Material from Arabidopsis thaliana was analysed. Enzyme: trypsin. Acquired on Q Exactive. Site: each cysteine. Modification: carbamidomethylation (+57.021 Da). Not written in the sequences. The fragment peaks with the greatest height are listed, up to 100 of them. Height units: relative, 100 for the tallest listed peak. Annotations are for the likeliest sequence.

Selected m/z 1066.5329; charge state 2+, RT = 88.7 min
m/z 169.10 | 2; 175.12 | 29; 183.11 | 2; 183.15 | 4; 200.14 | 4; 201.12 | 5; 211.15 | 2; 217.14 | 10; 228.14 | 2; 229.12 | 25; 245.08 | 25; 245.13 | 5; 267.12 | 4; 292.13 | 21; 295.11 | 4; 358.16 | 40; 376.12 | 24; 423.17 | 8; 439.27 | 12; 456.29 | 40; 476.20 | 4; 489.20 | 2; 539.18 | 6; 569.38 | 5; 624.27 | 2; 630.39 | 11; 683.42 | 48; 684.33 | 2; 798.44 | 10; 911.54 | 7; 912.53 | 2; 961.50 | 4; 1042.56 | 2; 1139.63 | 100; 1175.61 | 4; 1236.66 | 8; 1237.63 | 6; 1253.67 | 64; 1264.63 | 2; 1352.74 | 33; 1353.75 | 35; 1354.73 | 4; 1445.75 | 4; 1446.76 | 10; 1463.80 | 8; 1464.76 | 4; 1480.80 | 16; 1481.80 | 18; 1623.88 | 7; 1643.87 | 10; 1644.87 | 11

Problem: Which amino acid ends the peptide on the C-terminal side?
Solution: Arginine, written R.

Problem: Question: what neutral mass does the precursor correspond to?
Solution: That works out to 2131.051 Da: (m/z − 1.00728) × 2.

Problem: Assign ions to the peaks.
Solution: 175.12 = y1 +R | 456.29 = y4 +PAI | 569.38 = y5 +L | 683.42 = y6 +N | 798.44 = y7 +D | 911.54 = y8 +L | 1042.56 = y9 +M | 1139.63 = y10 +P | 1253.67 = y11 +N | 1352.74 = y12 +V | 1480.80 = y13 +Q | 1643.87 = y14 +Y | 229.12 = b2 +ID | 358.16 = b3 +E | 489.20 = b4 +M | 439.27 = y4-NH3 | 1236.66 = y11-NH3 | 1463.80 = y13-NH3 | 201.12 = a2 | 169.10 = int PA | 183.15 = int LP-CO | 200.14 = int QV-CO | 211.15 = int LP | 217.14 = int ML-CO | 228.14 = int QV | 245.08 = int DE | 245.13 = int ML | 292.13 = int YQ | 376.12 = int DEM | 423.17 = int MYQ | 539.18 = int DEMY | 1353.75 = y12 iso1 | 1481.80 = y13 iso1 | 1644.87 = y14 iso1

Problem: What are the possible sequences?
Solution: IDEMYQVNPMLDNLPAIR (0.99)

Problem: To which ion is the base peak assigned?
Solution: m/z 1139.63 is labelled y10, which refers to the last 10 residues (PMLDNLPAIR), charge 1+.

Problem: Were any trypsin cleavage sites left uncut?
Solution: No.

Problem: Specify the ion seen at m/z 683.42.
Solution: m/z 683.42 is labelled y6, which refers to the last 6 residues (NLPAIR), charge 1+.

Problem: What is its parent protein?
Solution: Transmembrane 9 superfamily member 11 (TMN11, Q9FYQ8), residues 122 to 139; number of other genes with the same peptide: 2.